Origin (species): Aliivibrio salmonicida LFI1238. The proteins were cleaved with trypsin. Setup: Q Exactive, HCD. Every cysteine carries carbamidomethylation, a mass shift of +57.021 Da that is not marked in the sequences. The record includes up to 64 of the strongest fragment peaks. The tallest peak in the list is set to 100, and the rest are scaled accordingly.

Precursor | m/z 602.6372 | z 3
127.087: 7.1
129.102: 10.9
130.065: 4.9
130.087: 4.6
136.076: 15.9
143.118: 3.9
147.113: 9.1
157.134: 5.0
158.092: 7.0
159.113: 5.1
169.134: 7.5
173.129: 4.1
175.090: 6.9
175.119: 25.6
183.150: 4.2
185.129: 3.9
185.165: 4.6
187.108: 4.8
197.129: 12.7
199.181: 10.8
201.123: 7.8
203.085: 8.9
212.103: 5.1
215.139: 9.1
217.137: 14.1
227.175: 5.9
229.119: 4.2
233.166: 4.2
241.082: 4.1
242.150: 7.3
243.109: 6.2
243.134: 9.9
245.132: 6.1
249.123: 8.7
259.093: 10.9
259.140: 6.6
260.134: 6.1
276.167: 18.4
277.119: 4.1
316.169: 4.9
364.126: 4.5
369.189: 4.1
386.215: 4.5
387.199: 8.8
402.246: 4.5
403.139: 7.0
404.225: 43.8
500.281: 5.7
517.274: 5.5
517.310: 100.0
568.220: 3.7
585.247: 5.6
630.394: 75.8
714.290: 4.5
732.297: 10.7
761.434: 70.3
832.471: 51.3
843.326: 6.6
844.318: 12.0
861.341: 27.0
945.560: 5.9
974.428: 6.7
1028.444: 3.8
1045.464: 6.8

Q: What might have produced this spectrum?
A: AGNCSLEEIAMILQTR (0.99)

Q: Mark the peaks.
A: 157.13: internal IA-28; 158.09: y1-17; 173.13: internal SL-28; 175.09: internal AM-28; 175.12: y1; 185.13: internal IA; 199.18: internal IL-28; 201.12: internal SL; 203.09: internal AM; 215.14: internal LE-28; 217.14: internal MI-28; 227.18: internal IL; 241.08: internal EE-18; 242.15: internal LQ; 243.11: b3; 243.13: internal LE; 245.13: internal MI; 259.09: internal EE; 259.14: y2-17; 276.17: y2; 316.17: internal IAM; 386.22: y3-18; 387.20: y3-17; 403.14: b4; 404.23: y3; 500.28: y4-17; 517.31: y4; 585.25: b6-18; 630.39: y5; 714.29: b7-18; 732.30: b7; 761.43: y6; 832.47: y7; 843.33: b8-18; 844.32: b8-17; 861.34: b8; 945.56: y8; 974.43: b9; 1028.44: b10-17; 1045.46: b10

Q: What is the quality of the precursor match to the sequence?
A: m/z (calc) = 602.6343; error = +4.8 ppm.

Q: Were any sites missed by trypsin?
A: No site was missed.

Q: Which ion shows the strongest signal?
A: The ion y4 gives the peak at m/z 517.310; it corresponds to the last 4 residues (LQTR), charge 1+.

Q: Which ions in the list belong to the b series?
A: b3, b4, b7, b8, b9 and b10.